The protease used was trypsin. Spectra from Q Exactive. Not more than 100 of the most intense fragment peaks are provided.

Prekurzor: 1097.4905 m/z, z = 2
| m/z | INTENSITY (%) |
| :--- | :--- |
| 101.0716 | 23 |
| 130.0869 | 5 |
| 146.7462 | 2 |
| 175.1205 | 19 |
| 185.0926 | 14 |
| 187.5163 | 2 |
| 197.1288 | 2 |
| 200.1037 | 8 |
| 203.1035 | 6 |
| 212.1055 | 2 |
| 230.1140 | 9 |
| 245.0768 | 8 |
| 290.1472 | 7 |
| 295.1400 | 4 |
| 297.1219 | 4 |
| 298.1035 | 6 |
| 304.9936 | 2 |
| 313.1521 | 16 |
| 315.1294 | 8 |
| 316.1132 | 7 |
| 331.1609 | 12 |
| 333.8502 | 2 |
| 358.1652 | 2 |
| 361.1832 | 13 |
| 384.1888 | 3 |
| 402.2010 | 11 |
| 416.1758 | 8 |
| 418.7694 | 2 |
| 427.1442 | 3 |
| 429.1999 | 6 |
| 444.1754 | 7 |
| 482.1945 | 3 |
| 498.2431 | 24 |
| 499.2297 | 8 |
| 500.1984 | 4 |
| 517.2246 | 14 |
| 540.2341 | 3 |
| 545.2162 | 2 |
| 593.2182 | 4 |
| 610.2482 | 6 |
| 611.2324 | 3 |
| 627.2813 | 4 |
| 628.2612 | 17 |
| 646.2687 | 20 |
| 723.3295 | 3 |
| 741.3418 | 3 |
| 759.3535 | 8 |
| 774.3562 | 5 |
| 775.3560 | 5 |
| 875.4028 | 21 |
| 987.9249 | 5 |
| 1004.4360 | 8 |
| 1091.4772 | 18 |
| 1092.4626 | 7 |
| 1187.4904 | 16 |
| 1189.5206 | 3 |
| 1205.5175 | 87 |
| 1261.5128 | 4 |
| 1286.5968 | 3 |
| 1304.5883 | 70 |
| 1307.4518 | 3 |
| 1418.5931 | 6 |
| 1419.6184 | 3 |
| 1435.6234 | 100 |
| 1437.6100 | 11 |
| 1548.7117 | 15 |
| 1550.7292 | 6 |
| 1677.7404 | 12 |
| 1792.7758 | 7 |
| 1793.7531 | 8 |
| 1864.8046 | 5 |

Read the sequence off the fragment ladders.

The precursor has m/z 1097.4905 and charge 2+, which gives a neutral mass of 2192.966 Da.

y ladder, starting at 19.018 for water plus a proton, read from the C-terminus:
y1 175.1205: +156.1027 = R
y2 290.1472: +115.0267 = D
y3 361.1832: +71.0360 = A
y4 498.2431: +137.0599 = H
y5 627.2813: +129.0382 = E
y6 774.3562: +147.0749 = F
y7 875.4028: +101.0466 = T
y8 1004.4360: +129.0332 = E
y9 1091.4772: +87.0412 = S
y10 1205.5175: +114.0403 = N
y11 1304.5883: +99.0708 = V
y12 1435.6234: +131.0351 = M
y13 1548.7117: +113.0883 = L/I
y14 1677.7404: +129.0287 = E
y15 1792.7758: +115.0354 = D
Between the last y ion and the whole peptide (MH+): 401.20 = a stretch that the mass alone does not identify

Starting from a proton (1.007), the b series reads from the N-terminus:
b2 203.1035: +202.0962 = a gap consistent with A + M, or C + V, or T + T
b3 331.1609: +128.0574 = Q
b4 402.2010: +71.0401 = A
b5 517.2246: +115.0236 = D
b6 646.2687: +129.0441 = E
b7 759.3535: +113.0848 = L/I

That gives <202.0962>QADELMVNSETFEHADR; these steps do not settle the rest. Each L may be isoleucine.

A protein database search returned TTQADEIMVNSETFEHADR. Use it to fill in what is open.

202.0962 Da is TT, whose residues add up to 202.095.
Calculated mass 2192.964 Da; observed 2192.966 Da.

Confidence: confident
Fragment assignments:
  101.0716 immonium Q
  175.1205 y(1)
  185.0926 b(2)-H2O
  200.1037 int. QA
  203.1035 b(2)
  230.1140 int. TQ
  245.0768 int. DE
  290.1472 y(2)
  298.1035 int. ADE-H2O
  313.1521 b(3)-H2O
  315.1294 int. QAD
  316.1132 int. ADE
  331.1609 b(3)
  361.1832 y(3)
  384.1888 b(4)-H2O
  402.2010 b(4)
  416.1758 int. TQAD
  429.1999 int. ADEI
  444.1754 int. QADE
  498.2431 y(4)
  500.1984 b(5)-NH3
  517.2246 b(5)
  610.2482 y(5)-NH3
  627.2813 y(5)
  628.2612 b(6)-H2O
  646.2687 b(6)
  741.3418 b(7)-H2O
  759.3535 b(7)
  774.3562 y(6)
  875.4028 y(7)
  987.9249 y(17)-NH3(2+)
  1004.4360 y(8)
  1091.4772 y(9)
  1187.4904 y(10)-H2O
  1205.5175 y(10)
  1286.5968 y(11)-H2O
  1304.5883 y(11)
  1418.5931 y(12)-NH3
  1435.6234 y(12)
  1548.7117 y(13)
  1677.7404 y(14)
  1792.7758 y(15)